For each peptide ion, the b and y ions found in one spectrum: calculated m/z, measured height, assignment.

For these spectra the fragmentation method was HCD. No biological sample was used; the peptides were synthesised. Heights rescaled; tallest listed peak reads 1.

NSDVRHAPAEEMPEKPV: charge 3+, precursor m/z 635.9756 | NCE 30
202.08;0.03 [b2] 215.14;1.00 [y2] 285.17;0.06 [y5(2+)] 317.11;0.03 [b3] 343.23;0.06 [y3] 390.69;0.13 [b7(2+)]
439.22;0.05 [b8(2+)] 474.74;0.07 [b9(2+)] 539.26;0.14 [b10(2+)] 563.78;0.12 [y10(2+)] 569.33;0.19 [y5] 572.28;0.04 [b5]
603.78;0.45 [b11(2+)] 669.30;0.21 [b12(2+)] 700.37;0.03 [y6] 709.34;0.10 [b6] 717.83;0.05 [b13(2+)] 745.87;0.03 [y13(2+)]
780.37;0.28 [b7] 782.35;0.18 [b14(2+)] 829.41;0.04 [y7] 846.39;0.24 [b15(2+)] 852.92;0.04 [y15(2+)] 1029.49;0.04 [y9]
1126.54;0.07 [y10] 1206.55;0.07 [b11] 1337.59;0.15 [b12]

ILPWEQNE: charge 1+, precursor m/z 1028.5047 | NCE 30
148.06;0.03 [y1] 227.18;0.10 [b2] 262.10;0.18 [y2] 390.16;0.12 [y3] 519.20;0.10 [y4] 639.35;0.04 [b5]
705.28;0.05 [y5] 802.34;1.00 [y6] 915.42;0.08 [y7]

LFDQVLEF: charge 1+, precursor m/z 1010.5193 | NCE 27
261.16;0.18 [b2] 376.19;0.19 [b3] 504.25;0.58 [b4] 603.31;1.00 [b5] 635.34;0.05 [y5] 716.40;0.43 [b6]
845.44;0.28 [b7]